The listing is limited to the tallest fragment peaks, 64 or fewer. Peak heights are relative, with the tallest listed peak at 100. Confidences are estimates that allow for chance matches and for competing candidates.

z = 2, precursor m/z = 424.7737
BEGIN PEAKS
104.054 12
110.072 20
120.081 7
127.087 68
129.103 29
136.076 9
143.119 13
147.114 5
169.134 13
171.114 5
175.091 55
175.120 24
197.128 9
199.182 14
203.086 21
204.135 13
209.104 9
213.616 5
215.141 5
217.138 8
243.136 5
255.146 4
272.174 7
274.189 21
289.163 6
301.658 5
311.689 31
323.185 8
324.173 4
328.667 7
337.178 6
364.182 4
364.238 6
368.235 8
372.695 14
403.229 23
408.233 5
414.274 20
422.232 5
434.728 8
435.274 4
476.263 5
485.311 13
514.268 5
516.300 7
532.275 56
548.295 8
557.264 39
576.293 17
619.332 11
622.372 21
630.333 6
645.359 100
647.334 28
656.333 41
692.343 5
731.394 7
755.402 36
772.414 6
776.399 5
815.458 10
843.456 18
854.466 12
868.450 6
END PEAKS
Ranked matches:
1) IIHAPIGK (99%)
Precursor mass error: +5.7 ppm; Share of listed intensity explained: 18%; Bond coverage: 6 of 7; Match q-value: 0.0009; Species: Acididesulfobacillus acetoxydans; Cleavage: one end was not made by the enzyme; Stretches of unproven order: P5-I6
Fragment ions: {"y1+": 147.114, "y2+": 204.135, "y4+": 414.274, "y5+": 485.311, "y6+": 622.372, "y6++": 311.689, "y7++": 368.235, "b3+": 364.238, "b4+": 435.274, "y1-H2O+": 129.103, "a2+": 199.182, "imm H": 110.072}

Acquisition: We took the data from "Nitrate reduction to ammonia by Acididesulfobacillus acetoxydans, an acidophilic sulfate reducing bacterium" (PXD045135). Biological source: Acididesulfobacillus acetoxydans. Sample details: strain: DSM 29876; material: cells; medium: anoxic basal medium with glycerol and yeast extract; time: mid-exponential phase; treatment: sulfate as electron acceptor (20 mM sulfate). enzyme=trypsin. The spectra come from Orbitrap Exploris 480, and fragmentation was by HCD.